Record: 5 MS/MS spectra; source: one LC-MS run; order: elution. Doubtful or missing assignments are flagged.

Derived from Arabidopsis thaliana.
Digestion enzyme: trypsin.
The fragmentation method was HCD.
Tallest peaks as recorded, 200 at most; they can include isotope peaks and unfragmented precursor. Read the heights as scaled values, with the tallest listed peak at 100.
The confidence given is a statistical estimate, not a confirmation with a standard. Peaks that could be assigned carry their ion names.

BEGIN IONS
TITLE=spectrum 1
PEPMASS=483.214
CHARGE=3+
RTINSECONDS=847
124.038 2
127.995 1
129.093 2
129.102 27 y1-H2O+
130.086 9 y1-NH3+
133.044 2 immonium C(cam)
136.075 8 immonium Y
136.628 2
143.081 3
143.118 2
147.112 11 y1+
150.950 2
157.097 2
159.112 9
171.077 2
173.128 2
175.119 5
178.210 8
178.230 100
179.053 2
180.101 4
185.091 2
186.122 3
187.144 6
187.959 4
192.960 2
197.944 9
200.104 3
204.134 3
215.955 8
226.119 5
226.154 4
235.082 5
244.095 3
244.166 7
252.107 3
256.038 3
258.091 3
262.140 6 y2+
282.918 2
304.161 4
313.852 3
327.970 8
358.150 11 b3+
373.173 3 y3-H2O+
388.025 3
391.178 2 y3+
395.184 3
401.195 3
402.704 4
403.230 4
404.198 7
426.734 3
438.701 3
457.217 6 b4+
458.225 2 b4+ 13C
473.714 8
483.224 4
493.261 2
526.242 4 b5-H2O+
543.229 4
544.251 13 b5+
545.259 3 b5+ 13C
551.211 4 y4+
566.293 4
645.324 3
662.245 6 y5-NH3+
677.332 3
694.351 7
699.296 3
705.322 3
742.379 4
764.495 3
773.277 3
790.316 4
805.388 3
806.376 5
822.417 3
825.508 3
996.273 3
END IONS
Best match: GYHVSPQQC(+57.02)EDK (prob. 0.99)

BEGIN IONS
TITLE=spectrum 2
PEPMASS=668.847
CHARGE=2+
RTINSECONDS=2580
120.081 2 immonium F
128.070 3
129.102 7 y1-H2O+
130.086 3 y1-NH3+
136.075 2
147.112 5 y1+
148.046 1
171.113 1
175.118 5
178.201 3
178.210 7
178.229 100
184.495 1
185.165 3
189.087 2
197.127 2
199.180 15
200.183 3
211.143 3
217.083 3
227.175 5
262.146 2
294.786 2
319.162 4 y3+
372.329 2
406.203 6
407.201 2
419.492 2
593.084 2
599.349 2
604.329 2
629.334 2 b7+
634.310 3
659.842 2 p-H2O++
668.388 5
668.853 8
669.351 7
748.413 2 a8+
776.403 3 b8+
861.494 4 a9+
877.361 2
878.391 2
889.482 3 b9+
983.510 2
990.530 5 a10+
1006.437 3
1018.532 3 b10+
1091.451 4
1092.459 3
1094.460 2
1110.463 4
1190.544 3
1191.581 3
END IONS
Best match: ARGGSISFLEGDK (prob. 0.80)

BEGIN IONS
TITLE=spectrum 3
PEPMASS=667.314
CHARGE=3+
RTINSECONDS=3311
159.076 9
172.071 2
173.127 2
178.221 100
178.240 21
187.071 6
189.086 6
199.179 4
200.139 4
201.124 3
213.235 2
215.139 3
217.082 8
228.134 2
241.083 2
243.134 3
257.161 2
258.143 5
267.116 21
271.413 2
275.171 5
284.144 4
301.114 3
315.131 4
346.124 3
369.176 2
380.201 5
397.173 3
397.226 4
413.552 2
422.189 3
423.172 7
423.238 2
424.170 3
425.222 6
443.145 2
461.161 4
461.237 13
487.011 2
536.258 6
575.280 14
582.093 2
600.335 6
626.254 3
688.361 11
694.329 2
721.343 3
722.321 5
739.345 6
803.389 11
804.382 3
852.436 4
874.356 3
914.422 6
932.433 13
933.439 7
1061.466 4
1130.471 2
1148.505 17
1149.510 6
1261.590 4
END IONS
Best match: no confident match

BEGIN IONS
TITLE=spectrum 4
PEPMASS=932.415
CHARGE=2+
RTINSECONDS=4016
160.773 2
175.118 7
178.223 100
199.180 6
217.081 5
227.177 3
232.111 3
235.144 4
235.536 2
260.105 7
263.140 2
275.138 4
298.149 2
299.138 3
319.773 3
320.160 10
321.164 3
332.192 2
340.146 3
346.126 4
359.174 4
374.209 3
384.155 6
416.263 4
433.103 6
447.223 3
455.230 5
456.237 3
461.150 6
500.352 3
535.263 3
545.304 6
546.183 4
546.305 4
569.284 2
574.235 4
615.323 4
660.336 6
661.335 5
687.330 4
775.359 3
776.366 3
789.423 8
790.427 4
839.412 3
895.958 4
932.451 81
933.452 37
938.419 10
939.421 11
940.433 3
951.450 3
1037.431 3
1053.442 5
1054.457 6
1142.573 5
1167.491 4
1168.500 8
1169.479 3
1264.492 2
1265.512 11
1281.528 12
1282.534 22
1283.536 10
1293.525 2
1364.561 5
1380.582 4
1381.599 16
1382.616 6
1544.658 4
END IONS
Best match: unidentified

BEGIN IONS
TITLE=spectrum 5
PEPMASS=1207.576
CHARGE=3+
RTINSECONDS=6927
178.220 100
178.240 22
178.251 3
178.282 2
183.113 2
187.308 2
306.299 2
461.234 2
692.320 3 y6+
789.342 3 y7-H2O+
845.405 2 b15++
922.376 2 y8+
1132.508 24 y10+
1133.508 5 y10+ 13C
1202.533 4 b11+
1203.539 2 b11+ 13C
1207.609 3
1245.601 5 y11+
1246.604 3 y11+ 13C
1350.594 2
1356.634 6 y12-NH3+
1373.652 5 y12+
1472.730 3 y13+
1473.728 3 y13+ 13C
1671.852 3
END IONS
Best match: M(+15.99)ILGTHTSESEPNYLM(+15.99)LAQVQLPLDDTESEAR (prob. 0.90)